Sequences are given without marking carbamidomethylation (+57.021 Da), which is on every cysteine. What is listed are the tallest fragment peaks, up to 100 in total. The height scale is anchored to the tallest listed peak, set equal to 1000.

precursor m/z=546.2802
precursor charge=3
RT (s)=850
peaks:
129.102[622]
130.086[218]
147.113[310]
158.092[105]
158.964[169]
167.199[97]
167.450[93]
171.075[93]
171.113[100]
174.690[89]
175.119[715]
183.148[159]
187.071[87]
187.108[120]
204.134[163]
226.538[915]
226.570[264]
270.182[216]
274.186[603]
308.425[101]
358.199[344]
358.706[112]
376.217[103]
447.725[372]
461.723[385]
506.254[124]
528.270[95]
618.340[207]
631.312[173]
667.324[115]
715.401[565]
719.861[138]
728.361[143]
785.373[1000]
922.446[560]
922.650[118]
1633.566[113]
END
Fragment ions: 129.102 (y1-H2O) | 130.086 (y1-NH3) | 147.113 (y1) | 187.108 (y2-NH3) | 204.134 (y2) | 358.199 (y7++) | 376.217 (y4) | 461.723 (b8++) | 528.270 (b4) | 618.340 (y6) | 631.312 (b11++) | 715.401 (y7) | 728.361 (b6) | 785.373 (b7) | 922.446 (b8)
Candidate peptides:
1) LREEEAGHPIEATGK: confident
Molecular formula: C69H113N21O25 | Precursor error: -1.8 ppm | Intensity explained: 51% | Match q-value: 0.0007

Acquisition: Enzymatic digestion was performed using trypsin. Instrument: Orbitrap Exploris 480; fragmentation: HCD.